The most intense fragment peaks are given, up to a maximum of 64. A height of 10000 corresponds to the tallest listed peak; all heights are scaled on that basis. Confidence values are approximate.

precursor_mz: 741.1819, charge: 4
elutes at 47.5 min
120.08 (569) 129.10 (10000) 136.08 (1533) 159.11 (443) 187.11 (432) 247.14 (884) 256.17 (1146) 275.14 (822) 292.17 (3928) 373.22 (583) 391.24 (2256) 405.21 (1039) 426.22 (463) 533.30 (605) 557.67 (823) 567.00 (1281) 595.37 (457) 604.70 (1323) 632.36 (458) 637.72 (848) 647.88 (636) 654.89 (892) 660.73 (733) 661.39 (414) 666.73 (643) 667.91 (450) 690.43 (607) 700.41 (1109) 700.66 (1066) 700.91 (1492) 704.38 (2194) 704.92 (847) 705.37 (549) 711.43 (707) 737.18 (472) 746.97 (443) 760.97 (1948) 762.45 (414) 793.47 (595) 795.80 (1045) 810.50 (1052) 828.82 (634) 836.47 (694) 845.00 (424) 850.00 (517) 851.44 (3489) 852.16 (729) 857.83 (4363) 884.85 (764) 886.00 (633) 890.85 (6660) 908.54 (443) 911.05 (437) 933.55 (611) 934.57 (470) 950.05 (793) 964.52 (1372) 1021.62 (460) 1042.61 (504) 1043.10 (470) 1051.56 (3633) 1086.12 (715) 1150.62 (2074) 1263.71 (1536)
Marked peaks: y1-H2O 129.10 | y26+++ 890.85 | y25+++ 857.83 | b2 292.17 | y10 1051.56 | y8 851.44 | b3 391.24 | y11 1150.62 | y12 1263.71 | Imm-Y 136.08 | y27++++ 13C2 700.91 | y9 964.52 | b17+++ 604.70 | b16+++ 567.00 | y27++++ 700.41 | y27++++ 13C 700.66 | y23+++ 795.80 | y4 405.21 | b18+++ 637.72 | b2-NH3 275.14 | y18++ 950.05 | y21++ 1086.12 | y16++ 836.47 | b19+++ 666.73 | y24+++ 828.82 | y17++ 886.00 | y27+++ 933.55 | y5 533.30 | b15++ 793.47 | b3-H2O 373.22 | Imm-F 120.08 | b16++ 850.00 | y20++ 1042.61 | y8++ 426.22 | y12++ 632.36 | internal VS-CO 159.11 | internal VS 187.11
Proposed sequence: YKVSVTLSGKKVTGHILVSLFGNKGNSK, very strong, 99%
Molecular formula: C134H225N37O38
Theoretical neutral mass: 2960.6811 Da
Mass error: +5.9 ppm
Explained intensity: 75%
Cleavages seen: 18 of 27
Order taken from the database: T6-L7, G9-K10, T13-H15, F21-N23, G25-K28

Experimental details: The sample under study is from Homo sapiens. Proteolysis: trypsin. Tandem mass spectra were obtained by HCD.